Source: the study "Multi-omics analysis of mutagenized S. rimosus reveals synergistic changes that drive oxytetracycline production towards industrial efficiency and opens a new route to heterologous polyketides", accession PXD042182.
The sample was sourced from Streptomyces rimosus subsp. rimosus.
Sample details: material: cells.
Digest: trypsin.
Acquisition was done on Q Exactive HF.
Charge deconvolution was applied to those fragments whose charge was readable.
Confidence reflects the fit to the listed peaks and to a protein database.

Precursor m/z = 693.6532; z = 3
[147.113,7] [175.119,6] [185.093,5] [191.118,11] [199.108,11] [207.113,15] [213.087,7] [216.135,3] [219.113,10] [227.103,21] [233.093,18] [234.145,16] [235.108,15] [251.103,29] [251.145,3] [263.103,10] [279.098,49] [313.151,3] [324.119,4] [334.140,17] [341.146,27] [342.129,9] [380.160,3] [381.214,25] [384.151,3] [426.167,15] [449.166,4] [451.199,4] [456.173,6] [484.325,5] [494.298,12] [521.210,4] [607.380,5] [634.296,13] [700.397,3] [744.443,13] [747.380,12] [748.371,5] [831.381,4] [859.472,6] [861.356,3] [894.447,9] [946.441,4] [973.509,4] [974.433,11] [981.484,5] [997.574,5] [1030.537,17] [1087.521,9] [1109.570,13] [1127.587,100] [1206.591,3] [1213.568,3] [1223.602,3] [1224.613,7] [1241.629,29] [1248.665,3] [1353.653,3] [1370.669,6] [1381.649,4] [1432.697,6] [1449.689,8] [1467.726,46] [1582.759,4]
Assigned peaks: 147.113 y1, 234.145 y2, 381.214 y3, 494.298 y4, 607.380 y5, 744.443 y6, 859.472 y7, 973.509 y8, 1030.537 y9, 1127.587 y10, 1241.629 y11, 1370.669 y12, 1467.726 y13, 1582.759 y14, 279.098 b2, 426.167 b3, 216.135 y2-H2O, 1109.570 y10-H2O, 1224.613 y11-NH3, 1353.653 y12-NH3, 251.103 a2, 185.093 int. DP-CO, 191.118 int. FA-CO, 199.108 int. PE-CO, 207.113 int. FS-CO, 213.087 int. DP, 219.113 int. FA, 227.103 int. PE, 235.108 int. FS, 263.103 int. DF, 324.119 int. DPE-H2O, 334.140 int. DFA, 341.146 int. PEN, 342.129 int. DPE, 384.151 int. PGND, 449.166 int. DFAD, 456.173 int. DPEN, 521.210 int. PGNDH, 634.296 int. PGNDHL
Proposed peptide: YDFADPENPGNDHLIFSK, probability 99%
Mods: none | Backbone bonds with an ion: 16 of 17 | Order not shown by the fragments: Y1-D2